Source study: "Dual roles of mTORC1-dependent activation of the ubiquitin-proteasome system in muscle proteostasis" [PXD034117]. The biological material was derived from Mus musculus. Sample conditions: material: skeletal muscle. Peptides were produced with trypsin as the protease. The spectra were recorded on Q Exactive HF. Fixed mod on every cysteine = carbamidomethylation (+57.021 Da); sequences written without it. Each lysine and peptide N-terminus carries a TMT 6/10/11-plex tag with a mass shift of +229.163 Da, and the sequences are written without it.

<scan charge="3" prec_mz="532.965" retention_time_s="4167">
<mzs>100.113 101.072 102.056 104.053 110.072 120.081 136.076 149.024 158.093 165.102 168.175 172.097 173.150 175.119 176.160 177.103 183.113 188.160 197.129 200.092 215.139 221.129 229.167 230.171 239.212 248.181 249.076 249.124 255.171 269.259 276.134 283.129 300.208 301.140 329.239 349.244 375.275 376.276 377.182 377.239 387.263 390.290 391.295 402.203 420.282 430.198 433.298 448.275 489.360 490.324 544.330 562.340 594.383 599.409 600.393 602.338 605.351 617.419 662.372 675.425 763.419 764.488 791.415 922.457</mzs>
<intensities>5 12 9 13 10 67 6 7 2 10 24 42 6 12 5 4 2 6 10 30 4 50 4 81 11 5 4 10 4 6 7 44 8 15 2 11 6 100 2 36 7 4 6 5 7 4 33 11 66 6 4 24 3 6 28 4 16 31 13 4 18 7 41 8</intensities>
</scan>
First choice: FIDGEMLEGK
Confidence: confident, 99%
Runners-up: none in contention
Chemical formula: C66[13C]8H119N13[15N]2O21S
Matched intensity: 46%
Cleavages seen: 9 of 9
Source protein: Histone-lysine N-methyltransferase SETD7 (Setd7, Q8VHL1)
Location: 159-168
Species: Mus musculus
Neutral mass: 1595.873 Da
Order not shown by the fragments: none
Fragment annotation:
m/z 102.06: E immonium
m/z 104.05: M immonium
m/z 120.08: F immonium
m/z 230.17: intact tag
m/z 349.24: a1
m/z 376.28: y1
m/z 377.24: b1
m/z 433.30: y2
m/z 490.32: b2
m/z 544.33: y3-H2O
m/z 562.34: y3
m/z 605.35: b3
m/z 662.37: b4
m/z 675.43: y4
m/z 763.42: a5
m/z 791.42: b5
m/z 922.46: b6